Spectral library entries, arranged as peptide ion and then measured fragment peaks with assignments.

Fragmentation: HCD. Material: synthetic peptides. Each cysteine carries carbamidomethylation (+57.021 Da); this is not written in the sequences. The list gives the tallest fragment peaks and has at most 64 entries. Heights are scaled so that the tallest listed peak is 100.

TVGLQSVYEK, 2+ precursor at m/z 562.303
147.113 [2] (y1)
171.113 [2] (internal GL)
173.128 [49] (a2)
199.108 [1]
201.123 [48] (b2)
258.145 [7] (b3)
276.155 [2] (y2)
343.234 [5] (a4)
371.229 [6] (b4)
377.193 [1] (y6^2)
403.197 [1]
439.218 [4] (y3)
462.245 [5] (y8^2)
481.275 [1] (b5-H2O)
499.289 [2] (b5)
511.780 [6] (y9^2)
528.243 [2]
528.572 [7]
528.907 [4]
531.286 [2]
538.290 [1] (y4)
553.299 [9] (prec-H2O^2)
556.251 [2]
556.586 [2]
625.319 [10] (y5)
641.289 [2]
641.782 [5]
736.349 [1] (y6-NH3)
743.829 [3]
753.377 [16] (y6)
866.464 [3] (y7)
923.482 [100] (y8)
Reliability: confident